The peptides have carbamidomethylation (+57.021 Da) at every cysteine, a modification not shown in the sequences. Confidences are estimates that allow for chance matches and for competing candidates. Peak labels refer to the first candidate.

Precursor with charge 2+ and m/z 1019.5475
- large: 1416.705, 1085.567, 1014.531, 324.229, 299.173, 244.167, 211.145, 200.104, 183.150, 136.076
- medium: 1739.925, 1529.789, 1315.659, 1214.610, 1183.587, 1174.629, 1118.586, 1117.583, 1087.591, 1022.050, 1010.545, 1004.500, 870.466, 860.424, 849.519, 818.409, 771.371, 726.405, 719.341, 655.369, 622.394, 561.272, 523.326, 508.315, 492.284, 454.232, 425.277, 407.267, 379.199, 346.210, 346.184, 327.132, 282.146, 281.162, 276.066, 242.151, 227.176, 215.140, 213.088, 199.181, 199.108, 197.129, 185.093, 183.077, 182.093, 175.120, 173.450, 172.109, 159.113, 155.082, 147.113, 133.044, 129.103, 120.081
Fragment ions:
147.11 → y1+
244.17 → y2+
561.27 → y5+
719.34 → y7+
818.41 → y8+
1014.53 → y10+
1085.57 → y11+
1214.61 → y12+
1315.66 → y13+
1416.71 → y14+
1529.79 → y15+
1739.93 → y17+
870.47 → y17++
200.10 → b2+
299.17 → b3+
622.39 → b6+
129.10 → y1-H2O+
182.09 → b2-H2O+
183.08 → b2-NH3+
281.16 → b3-H2O+
282.15 → b3-NH3+
379.20 → b4-NH3+
492.28 → b5-NH3+
172.11 → a2+
1010.55 → prec-H2O++
183.15 → internal PL-CO
197.13 → internal VP
199.18 → internal LL-CO
211.15 → internal PL
215.14 → internal LT
227.18 → internal LL
324.23 → internal PLL
425.28 → internal PLLT
655.37 → internal PLLTTE
Possible identities:
#1 QAVPLLTTEAPVVGTGMEPK | 99%
Monoisotopic mass: 2037.0816 Da
Mass error: -0.6 ppm
Share of listed intensity explained: 71%
Bonds covered: 13 of 19
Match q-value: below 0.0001
Measured neutral mass: 2037.080 Da
Order not fixed by the main ion series: Q1-A2, P4-L5, P11-V12, G14-T15, G16-E18

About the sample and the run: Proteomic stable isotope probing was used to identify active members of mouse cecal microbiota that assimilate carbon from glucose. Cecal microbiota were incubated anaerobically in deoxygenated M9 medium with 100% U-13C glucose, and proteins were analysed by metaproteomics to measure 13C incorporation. Experimental condition: organism: mouse cecal microbiota; treatment: 100% U-13C glucose labelling; medium: deoxygenated M9 medium with 0.3 g/L sodium thioglycolate; setting: anaerobic incubation. Proteins were subjected to digestion with trypsin. Instrument = Orbitrap Fusion Lumos; fragmentation = HCD.